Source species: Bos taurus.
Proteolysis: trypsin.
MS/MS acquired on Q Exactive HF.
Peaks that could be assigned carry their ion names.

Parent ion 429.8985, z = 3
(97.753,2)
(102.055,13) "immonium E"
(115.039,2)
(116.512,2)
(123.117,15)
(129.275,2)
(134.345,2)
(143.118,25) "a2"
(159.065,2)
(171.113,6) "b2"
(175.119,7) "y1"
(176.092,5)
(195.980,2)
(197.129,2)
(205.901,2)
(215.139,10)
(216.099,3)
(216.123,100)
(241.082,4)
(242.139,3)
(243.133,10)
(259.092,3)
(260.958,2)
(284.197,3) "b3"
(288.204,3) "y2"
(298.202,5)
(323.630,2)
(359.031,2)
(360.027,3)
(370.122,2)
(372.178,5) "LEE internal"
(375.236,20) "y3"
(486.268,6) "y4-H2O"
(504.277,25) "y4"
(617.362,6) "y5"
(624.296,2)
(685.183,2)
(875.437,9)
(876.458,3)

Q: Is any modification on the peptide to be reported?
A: No modification to report.

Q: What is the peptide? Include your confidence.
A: GILEEELESIR
Est. probability: 99%

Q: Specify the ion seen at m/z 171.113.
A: m/z 171.113, ion b2, the first 2 residues (GI), charge 1+.

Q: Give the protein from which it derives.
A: 2-amino-3-ketobutyrate coenzyme A ligase, mitochondrial (GCAT, Q0P5L8), residues 29 to 39.

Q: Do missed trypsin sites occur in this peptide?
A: The peptide contains none.

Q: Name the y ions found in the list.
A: y1, y2, y3, y4 and y5.